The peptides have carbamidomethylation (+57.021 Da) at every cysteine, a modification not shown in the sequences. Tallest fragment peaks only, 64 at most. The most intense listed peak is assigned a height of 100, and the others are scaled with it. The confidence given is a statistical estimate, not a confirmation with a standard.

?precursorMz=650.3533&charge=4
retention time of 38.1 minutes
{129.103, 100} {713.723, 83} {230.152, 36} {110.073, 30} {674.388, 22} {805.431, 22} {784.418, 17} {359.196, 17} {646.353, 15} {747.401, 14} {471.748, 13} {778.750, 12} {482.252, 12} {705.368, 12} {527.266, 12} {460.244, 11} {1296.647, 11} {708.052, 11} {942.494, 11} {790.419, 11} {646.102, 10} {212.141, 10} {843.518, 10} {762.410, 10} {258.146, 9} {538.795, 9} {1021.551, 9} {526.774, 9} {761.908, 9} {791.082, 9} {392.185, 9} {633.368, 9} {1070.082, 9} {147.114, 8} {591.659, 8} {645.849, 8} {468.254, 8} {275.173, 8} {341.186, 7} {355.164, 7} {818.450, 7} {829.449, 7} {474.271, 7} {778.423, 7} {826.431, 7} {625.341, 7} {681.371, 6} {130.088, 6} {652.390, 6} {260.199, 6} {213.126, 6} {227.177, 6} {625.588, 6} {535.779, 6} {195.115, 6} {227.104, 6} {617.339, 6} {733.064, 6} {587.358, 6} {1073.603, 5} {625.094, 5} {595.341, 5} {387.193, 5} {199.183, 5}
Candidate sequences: {"TKETPPTAHLILPEQHMSLAQQK": 0.99}
Modifications: none | Molecular formula: C114H188N32O35S | Theoretical neutral mass: 2597.3636 Da | Cleavages seen: 18 of 22 | Protein: Ankyrin repeat and KH domain-containing protein 1 (ANKHD1, Q8IWZ3) | Order not shown by the fragments: P6-A8, P13-E14, A20-Q21
Annotated peaks: 110.073 [immonium H], 129.103 [y1-H2O], 130.088 [y1-NH3], 147.114 [y1], 195.115 [int PP], 199.183 [int LI-CO], 212.141 [b2-H2O], 213.126 [b2-NH3], 227.104 [int PE], 227.177 [int LI], 230.152 [b2], 258.146 [y2-NH3], 275.173 [y2], 341.186 [b3-H2O], 355.164 [int PEQ], 359.196 [b3], 460.244 [b4], 471.748 [y8 2+], 474.271 [y4], 482.252 [b9 2+], 526.774 [y9-H2O 2+], 527.266 [y9-NH3 2+], 535.779 [y9 2+], 538.795 [b10 2+], 587.358 [y5], 591.659 [y15 3+], 595.341 [b11 2+], 625.094 [y22 4+], 625.341 [y22 4+ M+1], 625.588 [y22 4+ M+2], 645.849 [precursor-H2O 4+], 646.102 [precursor-NH3 4+], 646.353 [precursor-NH3 4+ M+1], 674.388 [y6], 681.371 [y18 3+], 705.368 [y12 2+], 713.723 [y19 3+], 747.401 [y20 3+], 761.908 [y13 2+], 762.410 [y13 2+ M+1], 790.419 [y21 3+], 805.431 [y7], 818.450 [y14 2+], 826.431 [b8], 942.494 [y8], 1021.551 [y18 2+], 1070.082 [y19 2+], 1296.647 [y11]

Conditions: Source organism: Homo sapiens. Proteolysis: trypsin. How were the ions fragmented? By HCD.